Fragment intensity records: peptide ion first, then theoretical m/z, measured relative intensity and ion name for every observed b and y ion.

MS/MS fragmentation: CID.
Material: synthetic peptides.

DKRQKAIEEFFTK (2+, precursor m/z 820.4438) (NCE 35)
<peaks>
395.229,0.02 y3
400.230,0.01 b3
542.297,0.06 y4
549.799,0.01 b9(2+)
623.333,0.03 b10(2+)
656.384,0.03 b5
671.340,0.07 y5
696.867,0.10 b11(2+)
698.883,0.06 y11(2+)
727.421,0.02 b6
747.391,0.14 b12(2+)
762.930,1.00 y12(2+)
800.383,0.04 y6
840.505,0.04 b7
913.467,0.02 y7
969.548,0.06 b8
984.504,0.04 y8
1098.590,0.08 b9
1240.657,0.02 y10
1245.659,0.04 b10
1392.727,0.03 b11
</peaks>

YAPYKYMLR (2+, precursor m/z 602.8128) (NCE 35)
<peaks>
235.108,0.02 b2
419.243,0.01 y3
485.763,1.00 y7(2+)
495.224,0.02 b4
521.281,0.07 y8(2+)
582.307,0.08 y4
710.402,0.06 y5
873.465,0.03 y6
970.518,0.11 y7
</peaks>

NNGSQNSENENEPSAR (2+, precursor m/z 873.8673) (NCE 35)
<peaks>
333.188,0.01 y3
373.147,0.02 b4
430.241,1.00 y4
501.205,0.04 b5
559.283,0.21 y5
615.248,0.04 b6
673.326,0.22 y6
687.798,0.02 y12(2+)
702.280,0.03 b7
731.314,0.07 y13(2+)
759.824,0.13 y14(2+)
802.369,0.17 y7
816.846,0.10 y15(2+)
831.323,0.09 b8
916.412,0.29 y8
945.366,0.05 b9
1045.454,0.17 y9
1074.408,0.07 b10
1132.487,0.31 y10
1188.451,0.06 b11
1246.529,0.24 y11
1317.494,0.33 b12
1374.588,0.10 y12
1414.547,0.02 b13
1461.620,0.07 y13
1501.579,0.02 b14
1518.641,0.04 y14
1572.616,0.04 b15
</peaks>

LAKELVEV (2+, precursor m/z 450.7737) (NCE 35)
<peaks>
185.128,0.16 b2
247.129,0.26 y2
313.223,0.10 b3
327.713,0.08 b6(2+)
346.197,0.21 y3
358.713,0.01 y6(2+)
392.234,0.94 b7(2+)
394.232,0.02 y7(2+)
442.266,0.20 b4
555.350,0.32 b5
588.324,0.05 y5
654.419,1.00 b6
716.419,0.49 y6
783.461,0.91 b7
787.456,0.10 y7
</peaks>

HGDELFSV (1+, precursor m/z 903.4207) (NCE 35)
<peaks>
310.115,0.05 b3
352.187,0.01 y3
439.157,0.14 b4
552.241,0.45 b5
594.313,0.01 y5
699.310,1.00 b6
766.362,0.01 y7
786.342,0.48 b7
</peaks>

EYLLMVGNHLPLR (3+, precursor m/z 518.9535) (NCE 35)
<peaks>
175.119,0.01 y1
293.113,0.01 b2
318.203,0.02 y5(2+)
375.224,0.03 y6(2+)
385.256,0.15 y3
403.735,0.85 y7(2+)
406.197,0.01 b3
453.269,1.00 y8(2+)
498.340,0.09 y4
575.332,0.56 y10(2+)
631.874,0.44 y11(2+)
634.329,0.02 b11(2+)
635.399,0.07 y5
749.390,0.01 b6
806.463,0.10 y7
</peaks>

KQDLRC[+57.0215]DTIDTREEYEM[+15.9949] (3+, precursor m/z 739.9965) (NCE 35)
<peaks>
257.161,0.01 b2
295.096,0.03 y2
372.188,0.08 b3
401.205,0.01 b6(2+)
436.676,0.01 y6(2+)
458.159,0.14 y3
458.719,0.05 b7(2+)
485.272,0.05 b4
487.200,0.02 y7(2+)
509.243,0.05 b8(2+)
544.714,0.02 y8(2+)
565.785,0.18 b9(2+)
587.202,0.03 y4
601.256,0.08 y9(2+)
623.298,0.36 b10(2+)
641.373,0.07 b5
651.780,0.03 y10(2+)
673.822,0.05 b11(2+)
709.293,0.09 y11(2+)
716.244,0.02 y5
751.873,0.04 b12(2+)
789.308,0.02 y12(2+)
801.404,0.01 b6
816.394,0.04 b13(2+)
867.359,0.05 y13(2+)
872.345,0.11 y6
880.915,0.12 b14(2+)
916.431,0.06 b7
923.901,0.38 y14(2+)
962.447,0.40 b15(2+)
973.393,0.28 y7
981.414,0.30 y15(2+)
1017.478,0.06 b8
1026.968,1.00 b16(2+)
1045.444,0.28 y16(2+)
1088.420,0.12 y8
1201.504,0.05 y9
1245.589,0.04 b10
1302.552,0.07 y10
</peaks>

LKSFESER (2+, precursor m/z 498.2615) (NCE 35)
<peaks>
175.119,0.02 y1
242.186,0.17 b2
329.218,0.03 b3
391.194,0.05 y3
441.719,0.17 y7(2+)
476.287,0.01 b4
520.236,0.04 y4
605.329,0.02 b5
667.305,0.12 y5
754.337,1.00 y6
821.404,0.02 b7
</peaks>

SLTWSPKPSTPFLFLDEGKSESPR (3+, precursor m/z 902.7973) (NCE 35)
<peaks>
272.172,0.02 y2
302.171,0.03 b3
352.190,0.07 y6(2+)
359.204,0.19 y3
400.719,0.03 b7(2+)
445.222,0.09 y8(2+)
449.245,0.06 b8(2+)
488.246,0.12 y4
492.761,0.04 b9(2+)
502.736,0.05 y9(2+)
543.285,0.03 b10(2+)
559.278,0.13 y10(2+)
575.282,0.42 b5
632.812,0.12 y11(2+)
665.346,0.08 b12(2+)
672.335,0.03 b6
689.354,0.16 y12(2+)
703.373,0.18 y6
721.888,0.12 b13(2+)
760.395,0.38 y7
762.888,0.08 y13(2+)
795.422,0.27 b14(2+)
800.430,0.21 b7
811.415,0.27 y14(2+)
851.964,0.10 b15(2+)
861.938,0.28 y15(2+)
889.437,0.38 y8
909.477,0.02 b16(2+)
953.981,0.80 y17(2+)
973.999,0.04 b17(2+)
984.515,0.03 b9
1002.509,0.07 b18(2+)
1004.464,0.57 y9
1018.028,0.11 y18(2+)
1066.557,1.00 y19(2+)
1085.563,0.20 b10
1110.073,0.19 y20(2+)
1117.548,0.39 y10
1174.594,0.09 b21(2+)
1182.615,0.05 b11
1203.110,0.09 y21(2+)
1218.110,0.14 b22(2+)
1253.634,0.19 y22(2+)
1264.617,0.25 y11
1266.636,0.28 b23(2+)
1310.176,0.05 y23(2+)
1329.684,0.10 b12
1377.701,0.06 y12
1442.768,0.07 b13
1524.769,0.02 y13
1589.836,0.06 b14
1621.822,0.07 y14
1702.920,0.03 b15
1817.947,0.03 b16
</peaks>